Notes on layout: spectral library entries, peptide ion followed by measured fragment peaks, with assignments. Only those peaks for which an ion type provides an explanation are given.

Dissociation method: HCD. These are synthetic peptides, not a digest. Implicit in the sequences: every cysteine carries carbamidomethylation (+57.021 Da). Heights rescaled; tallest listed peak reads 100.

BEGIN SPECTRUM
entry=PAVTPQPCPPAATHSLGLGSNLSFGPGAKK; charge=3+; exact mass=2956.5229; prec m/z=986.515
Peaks
* 101.070, 5 = imm Q
* 110.071, 21 = imm H
* 120.080, 6 = imm F
* 127.086, 4 = int(GP-CO)
* 129.102, 23 = y1-H2O
* 133.042, 8 = imm C(cam)
* 141.102, 45 = a2
* 147.112, 5 = y1
* 155.080, 8 = int(GP)
* 169.097, 100 = b2
* 171.112, 6 = int(AV)
* 173.127, 5 = int(VT-CO)
* 195.112, 5 = int(PP)
* 198.124, 13 = int(PQ-CO)
* 199.107, 6 = int(TP)
* 200.138, 7 = int(AK)
* 201.123, 12 = int(VT)
* 212.102, 5 = int(GPG)
* 225.096, 4 = int(HS)
* 226.118, 57 = int(PQ)
* 230.095, 17 = int(PC-CO)
* 240.134, 4 = int(PAA)
* 254.149, 7 = int(AVT-H2O)
* 258.090, 26 = int(PC)
* 266.149, 11 = int(PPA)
* 268.165, 45 = b3
* 272.162, 8 = int(AVT)
* 275.206, 9 = y2
* 283.139, 11 = int(GPGA)
* 327.166, 4 = int(TPQ)
* 337.184, 12 = int(PPAA)
* 341.217, 5 = a4
* 351.202, 16 = b4-H2O
* 369.214, 23 = b4
* 438.231, 8 = int(PPAAT)
* 483.201, 10 = int(PQPC)
* 500.319, 20 = y5
* 557.344, 28 = y6
* 576.308, 5 = b6-H2O
* 704.411, 14 = y7
* 791.439, 12 = y8
* 851.411, 4 = b8
* 904.515, 7 = y9
* 930.455, 4 = b9-H2O
* 1018.570, 5 = y10
* 1045.055, 7 = y22-H2O++
* 1045.559, 11 = y22-NH3++
* 1054.073, 21 = y22++
* 1105.596, 5 = y11
* 1162.621, 13 = y12
* 1332.729, 13 = y14
* 1445.799, 5 = y15
* 1532.835, 11 = y16
* 1669.879, 4 = y17
END SPECTRUM
Est. probability: 0.99

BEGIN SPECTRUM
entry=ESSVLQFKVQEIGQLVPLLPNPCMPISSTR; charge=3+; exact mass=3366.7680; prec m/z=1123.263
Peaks
* 101.070, 3 = imm Q
* 120.080, 3 = imm F
* 175.117, 7 = y1
* 183.149, 18 = int(PL-CO)
* 186.087, 9 = int(GQ)
* 197.127, 3 = int(VP)
* 211.144, 32 = int(PL)
* 212.103, 12 = int(PN)
* 242.148, 7 = int(LQ)
* 276.167, 3 = y2
* 286.101, 9 = b3-H2O
* 299.171, 13 = int(IGQ)
* 324.228, 9 = int(PLL)
* 339.164, 3 = int(VQE-H2O)
* 341.217, 4 = int(VLQ)
* 357.176, 8 = int(VQE)
* 371.193, 4 = int(QEI)
* 375.185, 3 = a4
* 385.172, 16 = b4-H2O
* 389.131, 3 = int(PCM)
* 403.181, 7 = b4
* 450.228, 4 = y4
* 470.258, 3 = int(VQEI)
* 498.251, 6 = b5-H2O
* 516.265, 6 = b5
* 524.749, 10 = y9++
* 626.317, 5 = b6-H2O
* 630.300, 8 = y11++
* 638.329, 8 = b11++
* 643.344, 3 = y6-NH3
* 644.330, 6 = b6
* 660.369, 24 = y6
* 686.838, 5 = y12++
* 723.380, 3 = b13++
* 743.378, 3 = y13++
* 773.389, 4 = b7-H2O
* 774.379, 4 = b7-NH3
* 787.411, 6 = b14++
* 791.404, 12 = b7
* 843.952, 6 = b15++
* 951.437, 4 = y8
* 1000.537, 6 = b9-H2O
* 1018.556, 9 = b9
* 1038.541, 3 = y19-NH3++
* 1048.492, 33 = y9
* 1128.594, 3 = b10-H2O
* 1146.605, 6 = b10
* 1162.526, 5 = y10
* 1242.576, 4 = y11-NH3
* 1257.627, 5 = b11-H2O
* 1259.587, 100 = y11
* 1275.658, 6 = b11
* 1372.688, 9 = y12
* 1445.776, 4 = b13
* 1565.765, 3 = y14-NH3
* 1582.808, 75 = y14
* 1681.879, 3 = y15
END SPECTRUM
Est. probability: 0.99

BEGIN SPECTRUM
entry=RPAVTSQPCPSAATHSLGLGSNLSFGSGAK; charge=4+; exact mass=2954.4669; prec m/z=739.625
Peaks
* 110.071, 100 = imm H
* 120.081, 50 = imm F
* 129.102, 66 = y1-H2O
* 130.086, 21 = y1-NH3
* 133.043, 22 = imm C(cam)
* 147.113, 29 = y1
* 200.139, 11 = y2-H2O
* 201.123, 11 = y2-NH3
* 216.098, 10 = int(SGA)
* 228.133, 10 = int(GLG)
* 238.118, 15 = int(PSA-H2O)
* 256.131, 16 = int(PSA)
* 275.171, 17 = y3
* 325.197, 14 = b3
* 327.165, 27 = y7++
* 362.204, 16 = y4
* 396.273, 12 = a4
* 419.225, 41 = y5
* 424.268, 41 = b4
* 507.306, 11 = b5-H2O
* 525.317, 30 = b5
* 566.292, 36 = y6
* 594.343, 28 = b6-H2O
* 612.348, 35 = b6
* 653.328, 54 = y7
* 766.403, 26 = y8
* 931.487, 12 = y20++
* 980.014, 13 = y21++
* 980.511, 20 = y21++ M+1
* 1024.503, 34 = y11
* 1108.523, 13 = y23++
* 1194.597, 28 = y13
* 1307.696, 10 = y14
* 1394.735, 12 = y15
* 1395.742, 13 = y15 M+1
END SPECTRUM
Est. probability: 0.99